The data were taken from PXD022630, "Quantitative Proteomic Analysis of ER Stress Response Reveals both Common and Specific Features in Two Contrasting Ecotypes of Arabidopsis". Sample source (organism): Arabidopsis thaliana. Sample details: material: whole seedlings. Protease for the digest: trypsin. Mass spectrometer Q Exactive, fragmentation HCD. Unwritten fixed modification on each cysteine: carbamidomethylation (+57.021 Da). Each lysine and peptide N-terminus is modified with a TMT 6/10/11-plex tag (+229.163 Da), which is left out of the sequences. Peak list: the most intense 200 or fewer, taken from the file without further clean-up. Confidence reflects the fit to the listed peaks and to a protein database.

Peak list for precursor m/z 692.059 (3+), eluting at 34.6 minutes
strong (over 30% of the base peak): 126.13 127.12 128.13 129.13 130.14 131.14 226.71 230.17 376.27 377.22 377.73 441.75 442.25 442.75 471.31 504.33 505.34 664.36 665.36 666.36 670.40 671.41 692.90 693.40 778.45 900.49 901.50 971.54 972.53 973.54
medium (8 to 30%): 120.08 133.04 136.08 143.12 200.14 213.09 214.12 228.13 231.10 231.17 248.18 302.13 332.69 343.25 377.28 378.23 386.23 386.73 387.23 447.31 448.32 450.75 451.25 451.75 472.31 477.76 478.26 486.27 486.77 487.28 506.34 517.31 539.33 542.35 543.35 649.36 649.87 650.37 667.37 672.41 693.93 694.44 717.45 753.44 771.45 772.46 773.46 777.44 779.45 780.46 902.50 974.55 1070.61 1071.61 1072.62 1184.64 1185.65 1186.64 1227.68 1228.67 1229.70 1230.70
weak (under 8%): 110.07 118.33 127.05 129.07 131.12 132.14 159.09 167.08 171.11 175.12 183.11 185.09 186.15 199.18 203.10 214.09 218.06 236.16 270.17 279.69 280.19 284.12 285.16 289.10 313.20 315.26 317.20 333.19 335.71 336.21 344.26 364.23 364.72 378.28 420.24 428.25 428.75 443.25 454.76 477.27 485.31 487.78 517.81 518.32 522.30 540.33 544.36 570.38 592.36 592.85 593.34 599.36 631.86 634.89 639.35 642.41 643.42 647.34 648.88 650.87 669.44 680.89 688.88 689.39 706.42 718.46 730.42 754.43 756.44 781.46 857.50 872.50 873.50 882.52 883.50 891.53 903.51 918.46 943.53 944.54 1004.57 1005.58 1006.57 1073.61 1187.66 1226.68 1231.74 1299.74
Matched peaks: y(1) +K 376.27; y(2) +A 447.31; y(3) +G 504.33; y(4) +C 664.36; y(4)(2+) 332.69; y(5) +L 777.44; y(7) +NL 1004.57; b(1) +L 343.25; b(2) +Q 471.31; b(3) +A 542.35; b(4) +Q 670.40; b(5) +T 771.45; b(6) +E 900.49; b(7) +A 971.54; b(8) +V 1070.61; b(9) +N 1184.64; y(4)-NH3 647.34; y(6)-NH3 873.50; b(5)-H2O 753.44; b(5)-NH3 754.43; a(1) 315.26; a(4) 642.41; a(6) 872.50; a(7) 943.53; internal TEA-H2O 284.12; internal AVN 285.16; internal CGA 289.10; internal TEA 302.13; imm C(cam) 133.04; cleaved tag 230.17; reporter 126.13; reporter 127.12; reporter 128.13; reporter 129.13; reporter 130.14; reporter 131.14; reporter iso1 132.14; cleaved tag iso1 231.17; y(4)(2+) iso1 333.19; b(1) iso1 344.26; y(1) iso1 377.28; y(1) iso2 378.28; y(2) iso1 448.32; b(2) iso1 472.31; y(3) iso1 505.34; y(3) iso2 506.34; b(3) iso1 543.35; b(3) iso2 544.36; y(4) iso1 665.36; y(4) iso2 666.36; y(4) iso3 667.37; b(4) iso1 671.41; b(4) iso2 672.41; b(6) iso1 901.50; b(6) iso2 902.50; b(6) iso3 903.51; a(7) iso1 944.54; y(7) iso1 1005.58; y(7) iso2 1006.57; b(8) iso1 1071.61; b(8) iso2 1072.62; b(8) iso3 1073.61; b(9) iso1 1185.65; b(9) iso2 1186.64
Ranking:
1. LQAQTEAVNLLCGAK, probability 99%
Mods: only the fixed ones | Formula: C84[13C]8H158N22[15N]2O27S | Theoretical neutral mass: 2073.1658 Da | Matched intensity: 56% | Precursor neutral mass: 2073.155 Da | Residues the ladder does not order: none